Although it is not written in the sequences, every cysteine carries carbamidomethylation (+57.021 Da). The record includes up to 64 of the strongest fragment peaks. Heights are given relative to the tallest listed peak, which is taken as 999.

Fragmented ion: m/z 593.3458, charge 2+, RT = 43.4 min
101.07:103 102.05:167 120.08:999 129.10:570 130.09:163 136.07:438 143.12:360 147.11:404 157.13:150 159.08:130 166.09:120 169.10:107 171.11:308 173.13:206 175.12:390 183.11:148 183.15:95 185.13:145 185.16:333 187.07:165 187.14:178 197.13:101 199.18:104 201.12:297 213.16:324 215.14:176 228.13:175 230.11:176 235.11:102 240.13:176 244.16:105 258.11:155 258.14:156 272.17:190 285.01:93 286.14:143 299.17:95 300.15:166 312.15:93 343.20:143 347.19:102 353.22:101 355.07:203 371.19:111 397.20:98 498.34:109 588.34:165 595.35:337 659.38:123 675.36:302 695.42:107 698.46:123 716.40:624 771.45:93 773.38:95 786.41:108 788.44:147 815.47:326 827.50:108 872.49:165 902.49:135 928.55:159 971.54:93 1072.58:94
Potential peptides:
1. LGLNLSGAIAEK - 0.99
Modifications: none | Intensity explained: 22% | Observed mass: 1184.677 Da | Order not fixed by the main ion series: S6-I9, A10-E11
Fragment matches:
imm(E) 102.05
y1-H2O 129.10
y1-NH3 130.09
a2 143.12
y1 147.11
b2 171.11
y3 347.19
y7 675.36
y8 788.44
y9 902.49
y11 1072.58

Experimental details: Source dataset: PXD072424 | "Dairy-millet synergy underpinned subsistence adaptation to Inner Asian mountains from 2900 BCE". Recorded for this sample: organism: Homo sapiens; material: dental calculus; extract: EDTA demineralization, FASP tryptic digest. The sample was digested using trypsin. MS used: Q Exactive HF.